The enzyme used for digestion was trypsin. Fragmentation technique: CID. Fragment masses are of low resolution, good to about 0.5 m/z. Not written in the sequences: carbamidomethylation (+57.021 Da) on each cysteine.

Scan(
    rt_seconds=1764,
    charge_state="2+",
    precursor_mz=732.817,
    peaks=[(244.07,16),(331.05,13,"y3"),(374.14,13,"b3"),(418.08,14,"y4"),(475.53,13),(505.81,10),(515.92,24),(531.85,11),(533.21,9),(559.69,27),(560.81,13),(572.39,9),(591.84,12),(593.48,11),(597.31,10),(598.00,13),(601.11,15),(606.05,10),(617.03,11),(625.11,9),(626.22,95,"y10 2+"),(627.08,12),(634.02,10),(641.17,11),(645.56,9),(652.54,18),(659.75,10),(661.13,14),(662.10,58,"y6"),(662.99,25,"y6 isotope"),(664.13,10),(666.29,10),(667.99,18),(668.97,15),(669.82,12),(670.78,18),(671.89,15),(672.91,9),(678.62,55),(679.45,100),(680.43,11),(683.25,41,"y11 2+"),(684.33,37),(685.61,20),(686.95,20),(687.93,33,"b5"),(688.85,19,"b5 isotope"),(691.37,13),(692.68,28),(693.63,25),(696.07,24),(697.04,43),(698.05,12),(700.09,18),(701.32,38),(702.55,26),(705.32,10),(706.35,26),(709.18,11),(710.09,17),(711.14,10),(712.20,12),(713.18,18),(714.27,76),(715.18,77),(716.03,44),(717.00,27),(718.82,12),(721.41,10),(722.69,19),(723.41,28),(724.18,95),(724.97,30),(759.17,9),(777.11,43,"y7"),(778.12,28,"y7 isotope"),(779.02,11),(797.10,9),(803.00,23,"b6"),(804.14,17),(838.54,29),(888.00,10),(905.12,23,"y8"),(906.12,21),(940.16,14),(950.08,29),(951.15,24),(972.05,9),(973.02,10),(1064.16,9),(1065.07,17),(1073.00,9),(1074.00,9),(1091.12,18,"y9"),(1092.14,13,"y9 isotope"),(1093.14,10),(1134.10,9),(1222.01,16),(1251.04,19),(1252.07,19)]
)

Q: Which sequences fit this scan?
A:
1) VNCWQDPM[+15.9949]SPSK (near certain, 99%)

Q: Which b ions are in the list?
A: b3, b5 and b6.

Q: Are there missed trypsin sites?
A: No missed cleavages.

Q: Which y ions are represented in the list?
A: y3, y4, y6, y7, y8, y9, y10 and y11.